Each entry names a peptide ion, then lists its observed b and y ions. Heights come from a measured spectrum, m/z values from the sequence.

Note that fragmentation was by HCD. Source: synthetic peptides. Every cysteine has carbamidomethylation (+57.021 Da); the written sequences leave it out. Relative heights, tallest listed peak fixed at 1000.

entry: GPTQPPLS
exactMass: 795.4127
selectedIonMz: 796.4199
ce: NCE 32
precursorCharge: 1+
MZ: [155.081,256.129,316.187,384.188,413.239,481.241,691.377]
I: [30,30,120,30,1000,30,20]
assignment: ["b2","b3","y3","b4","y4","b5","b7"]

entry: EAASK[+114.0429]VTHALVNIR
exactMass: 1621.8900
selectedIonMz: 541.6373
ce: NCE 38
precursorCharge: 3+
MZ: [175.119,201.087,272.124,288.203,401.209,402.246,411.751,462.275,501.314,511.809,614.398,632.878,676.394,685.436,711.912,822.494,923.542,1022.611]
I: [230,180,20,50,70,220,310,180,420,150,670,160,270,1000,170,470,680,320]
assignment: ["y1","b2","b3","y2","b7^2","y3","y7^2","y8^2","y4","y9^2","y5","y10^2","y11^2","y6","y12^2","y7","y8","y9"]

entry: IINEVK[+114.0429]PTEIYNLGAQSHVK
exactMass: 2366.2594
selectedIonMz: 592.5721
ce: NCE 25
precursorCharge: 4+
MZ: [147.113,227.175,246.181,335.188,341.218,363.698,383.240,406.237,420.240,470.261,477.262,519.607,558.793,569.329,569.809,598.331,600.320,615.336,633.343,669.368,676.357,679.857,714.371,726.389,730.381,752.066,764.904,778.907,811.467,839.473,899.976,949.505,953.516,1014.031,1116.580]
I: [50,340,40,10,50,50,20,80,50,150,50,280,140,140,30,80,140,90,110,140,70,100,800,470,100,200,60,1000,100,90,160,110,90,20,40]
assignment: ["y1","b2","y2","y6^2","b3","y7^2","y3","b6^2","y8^2","b4","y9^2","y14^3","y10^2","b5","b9^2","y5","y15^3","y11^2","y16^3","y6","y17^3","y12^2","y18^3","y7","y13^2","y19^3","b12^2","y14^2","b6","y8","y15^2","b16^2","y9","y17^2","y10"]